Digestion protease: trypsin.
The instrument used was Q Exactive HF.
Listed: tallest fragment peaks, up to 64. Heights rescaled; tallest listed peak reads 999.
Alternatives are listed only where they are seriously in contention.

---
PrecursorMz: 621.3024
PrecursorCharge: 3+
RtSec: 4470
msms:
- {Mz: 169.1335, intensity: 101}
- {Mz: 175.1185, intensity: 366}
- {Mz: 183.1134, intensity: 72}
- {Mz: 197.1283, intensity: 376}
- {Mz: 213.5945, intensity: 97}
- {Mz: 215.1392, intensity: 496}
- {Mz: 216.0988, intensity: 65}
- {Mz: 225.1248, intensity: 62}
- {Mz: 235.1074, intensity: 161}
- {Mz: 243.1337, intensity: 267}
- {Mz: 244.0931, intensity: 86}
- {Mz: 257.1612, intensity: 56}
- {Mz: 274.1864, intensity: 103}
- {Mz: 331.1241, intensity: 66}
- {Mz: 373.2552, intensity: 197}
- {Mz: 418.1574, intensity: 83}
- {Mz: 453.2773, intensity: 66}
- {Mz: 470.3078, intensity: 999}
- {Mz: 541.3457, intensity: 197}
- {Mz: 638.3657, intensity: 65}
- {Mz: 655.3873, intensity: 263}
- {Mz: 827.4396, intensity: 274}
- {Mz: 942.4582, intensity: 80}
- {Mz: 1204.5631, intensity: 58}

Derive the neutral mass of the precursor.
1860.885 Da, where the mass equals 3 times (m/z − 1.00728).

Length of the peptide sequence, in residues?
Residues: 17.

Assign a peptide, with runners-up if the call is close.
ELLSSQDFDGDNAPVVR (0.99)

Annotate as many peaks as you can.
m/z 169.1335: int(PV-CO)
m/z 175.1185: y1
m/z 197.1283: int(PV)
m/z 215.1392: a2
m/z 216.0988: int(SQ)
m/z 225.1248: b2-H2O
m/z 243.1337: b2
m/z 244.0931: int(QD)
m/z 257.1612: y2-NH3
m/z 274.1864: y2
m/z 331.1241: int(SQD)
m/z 373.2552: y3
m/z 418.1574: int(SSQD)
m/z 453.2773: y4-NH3
m/z 470.3078: y4
m/z 541.3457: y5
m/z 638.3657: y6-NH3
m/z 655.3873: y6
m/z 827.4396: y8
m/z 942.4582: y9
m/z 1204.5631: y11

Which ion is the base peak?
m/z 470.3078 is due to y4, that is, the last 4 residues (PVVR), charge 1+.

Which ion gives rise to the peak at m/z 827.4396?
m/z: 827.4396 | Ion: y8 | Description: the last 8 residues (GDNAPVVR), charge 1+

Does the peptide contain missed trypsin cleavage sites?
No site was missed.